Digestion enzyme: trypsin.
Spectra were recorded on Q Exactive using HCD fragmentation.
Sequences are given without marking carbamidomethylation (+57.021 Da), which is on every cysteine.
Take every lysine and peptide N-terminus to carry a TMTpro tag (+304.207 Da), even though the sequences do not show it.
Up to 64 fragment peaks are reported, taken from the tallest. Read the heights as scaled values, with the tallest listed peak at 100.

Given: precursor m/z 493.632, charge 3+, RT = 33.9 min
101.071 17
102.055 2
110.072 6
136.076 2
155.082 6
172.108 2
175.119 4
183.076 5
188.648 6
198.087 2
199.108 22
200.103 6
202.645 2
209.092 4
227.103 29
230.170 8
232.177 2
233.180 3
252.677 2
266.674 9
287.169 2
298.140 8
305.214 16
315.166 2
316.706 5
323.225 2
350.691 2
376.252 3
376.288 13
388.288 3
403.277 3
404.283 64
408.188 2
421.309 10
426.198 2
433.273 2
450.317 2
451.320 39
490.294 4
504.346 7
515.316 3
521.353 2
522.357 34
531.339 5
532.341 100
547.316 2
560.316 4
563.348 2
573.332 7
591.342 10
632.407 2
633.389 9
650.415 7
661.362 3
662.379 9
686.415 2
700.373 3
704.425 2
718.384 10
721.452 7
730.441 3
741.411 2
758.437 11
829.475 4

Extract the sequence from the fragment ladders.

The neutral mass is 1477.874 Da for the 3+ precursor at m/z 493.632.

We read the y series from the C-terminus, starting from water plus a proton (19.018):
y1 451.320: +432.302 = K(+304.21)
y2 522.357: +71.037 = A
y3 650.415: +128.058 = Q
y4 721.452: +71.037 = A
From the last y ion to the intact peptide (MH+): 757.43 = an unassigned stretch

Start at 1.007 (a proton) and follow the b series from the N-terminus:
b1 404.283: +403.276 = V with the terminal +304.21
b2 532.341: +128.058 = Q
b4 758.437: +226.096 = tentatively E + P, order unknown
b5 829.475: +71.038 = A
End of the b ladder to MH+ - H2O: 631.40 = an unassigned stretch

That gives VQ[226.096 Da]AQAK; these steps do not settle the rest.

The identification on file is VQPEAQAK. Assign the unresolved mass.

PE weighs 226.095, for the gap of 226.096.
The whole peptide comes to 1477.875 Da, against 1477.874 measured.

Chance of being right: 99%
Fragment assignments:
451.32,y1+
522.36,y2+
650.42,y3+
721.45,y4+
404.28,b1+
532.34,b2+
758.44,b4+
829.48,b5+
632.41,y3-H2O+
633.39,y3-NH3+
704.43,y4-NH3+
515.32,b2-NH3+
741.41,b4-NH3+
376.29,a1+
504.35,a2+
730.44,a4+
172.11,int(AQ-CO)
199.11,int(PE-CO)
200.10,int(AQ)
209.09,int(PE-H2O)
227.10,int(PE)
298.14,int(PEA)
426.20,int(QPEA)
101.07,Imm-Q
102.06,Imm-E
305.21,tag ion